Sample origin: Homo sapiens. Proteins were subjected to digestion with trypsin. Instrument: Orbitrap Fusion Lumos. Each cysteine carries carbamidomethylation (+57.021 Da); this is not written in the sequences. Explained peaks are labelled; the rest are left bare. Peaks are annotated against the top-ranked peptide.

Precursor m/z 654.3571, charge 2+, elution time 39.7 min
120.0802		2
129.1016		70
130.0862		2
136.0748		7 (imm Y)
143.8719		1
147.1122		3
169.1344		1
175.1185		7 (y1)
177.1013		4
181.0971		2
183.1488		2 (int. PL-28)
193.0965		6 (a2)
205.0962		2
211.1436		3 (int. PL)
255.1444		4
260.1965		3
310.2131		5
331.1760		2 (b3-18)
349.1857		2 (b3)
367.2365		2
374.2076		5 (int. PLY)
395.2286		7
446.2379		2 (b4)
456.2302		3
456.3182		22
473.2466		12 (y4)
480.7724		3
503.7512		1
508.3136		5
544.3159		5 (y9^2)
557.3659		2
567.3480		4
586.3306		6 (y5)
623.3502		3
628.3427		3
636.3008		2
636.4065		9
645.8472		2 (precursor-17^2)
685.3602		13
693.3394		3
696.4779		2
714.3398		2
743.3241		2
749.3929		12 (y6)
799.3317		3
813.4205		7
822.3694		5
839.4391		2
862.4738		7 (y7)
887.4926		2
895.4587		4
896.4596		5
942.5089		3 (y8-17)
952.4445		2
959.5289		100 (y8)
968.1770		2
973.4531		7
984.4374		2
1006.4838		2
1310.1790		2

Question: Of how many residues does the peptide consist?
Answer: 11 residues long.

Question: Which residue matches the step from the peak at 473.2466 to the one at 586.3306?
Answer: Difference 113.0840, in line with leucine or isoleucine (L/I) (residue mass 113.0841).

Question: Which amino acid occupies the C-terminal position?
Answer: Arginine (R).

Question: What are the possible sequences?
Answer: GYKPLYIPSNR - 99%